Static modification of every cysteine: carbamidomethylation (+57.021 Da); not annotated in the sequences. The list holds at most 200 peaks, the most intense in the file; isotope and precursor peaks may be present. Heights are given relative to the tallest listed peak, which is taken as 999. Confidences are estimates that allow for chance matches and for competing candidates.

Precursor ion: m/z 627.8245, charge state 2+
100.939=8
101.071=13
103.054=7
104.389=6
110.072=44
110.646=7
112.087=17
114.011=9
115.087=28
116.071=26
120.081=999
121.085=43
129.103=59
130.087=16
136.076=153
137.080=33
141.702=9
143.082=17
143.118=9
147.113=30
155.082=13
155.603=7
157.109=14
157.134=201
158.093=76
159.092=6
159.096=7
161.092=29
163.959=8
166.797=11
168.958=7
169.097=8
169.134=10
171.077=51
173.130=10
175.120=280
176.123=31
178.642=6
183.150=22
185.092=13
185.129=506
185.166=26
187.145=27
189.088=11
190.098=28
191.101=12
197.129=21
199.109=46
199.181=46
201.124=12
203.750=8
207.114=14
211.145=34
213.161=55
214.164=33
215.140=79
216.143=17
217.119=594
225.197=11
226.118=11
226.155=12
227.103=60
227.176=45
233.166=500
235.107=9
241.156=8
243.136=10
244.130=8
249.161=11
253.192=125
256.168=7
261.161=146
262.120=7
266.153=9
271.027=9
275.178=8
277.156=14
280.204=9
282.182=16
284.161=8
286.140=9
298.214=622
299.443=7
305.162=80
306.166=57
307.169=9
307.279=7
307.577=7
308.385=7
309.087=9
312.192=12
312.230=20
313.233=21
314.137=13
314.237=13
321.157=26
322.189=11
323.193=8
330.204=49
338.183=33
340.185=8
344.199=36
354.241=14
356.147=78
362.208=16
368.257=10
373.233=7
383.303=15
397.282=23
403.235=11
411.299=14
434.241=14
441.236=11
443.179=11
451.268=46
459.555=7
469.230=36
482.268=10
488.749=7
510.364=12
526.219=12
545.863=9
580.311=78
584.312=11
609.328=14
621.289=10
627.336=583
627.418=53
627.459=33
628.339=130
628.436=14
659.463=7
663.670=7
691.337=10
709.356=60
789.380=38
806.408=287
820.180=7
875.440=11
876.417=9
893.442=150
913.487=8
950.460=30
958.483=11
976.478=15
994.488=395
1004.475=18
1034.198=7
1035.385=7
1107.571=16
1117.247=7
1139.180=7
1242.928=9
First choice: FLTSPEELYR (confidence 99%)
Mass error: +4.2 ppm
Source protein: Activator of 90 kDa heat shock protein ATPase homolog 1 (AHSA1, O95433)
Stretches of unproven order: none
Interpreted peaks:
imm. R-NH3: 112.087
imm. F: 120.081
imm. F+i: 121.085
imm. Y: 136.076
imm. Y+i: 137.080
y_1-H2O: 157.109
y_1-NH3: 158.093
y_1-NH3+i: 159.096
int(TS-CO): 161.092
int(TS-H2O): 171.077
y_1: 175.120
y_1+i: 176.123
int(SP): 185.092
int(LT-CO): 187.145
int(TS): 189.088
int(LT-H2O): 197.129
int(PE-CO): 199.109
int(LT): 215.140
int(LT)+i: 216.143
int(PE): 227.103
a_2: 233.166
int(EL): 243.136
int(LY-CO): 249.161
b_2: 261.161
int(LY): 277.156
int(TSP): 286.140
int(SPE): 314.137
y_2-NH3: 321.157
y_2: 338.183
b_3-H2O: 344.199
int(PEE): 356.147
b_3: 362.208
y_3-NH3: 434.241
int(SPEE): 443.179
y_3: 451.268
int(PEEL): 469.230
y_4: 580.311
y_5: 709.356
y_6-NH3: 789.380
y_6: 806.408
y_7-NH3: 876.417
y_7: 893.442
y_8-H2O: 976.478
y_8: 994.488
y_9: 1107.571

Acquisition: The analysed material came from Homo sapiens. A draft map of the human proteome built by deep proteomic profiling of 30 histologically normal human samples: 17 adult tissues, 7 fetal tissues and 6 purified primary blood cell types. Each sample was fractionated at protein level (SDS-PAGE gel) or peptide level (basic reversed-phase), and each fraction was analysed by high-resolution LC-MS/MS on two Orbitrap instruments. Conditions of this sample: clinical group: histologically normal; time: adult; material: B cells; extract: basic reversed-phase peptide fractionation; method: basic reversed-phase fractionation, LTQ Orbitrap Velos; fraction: 03. Fragmentation by HCD.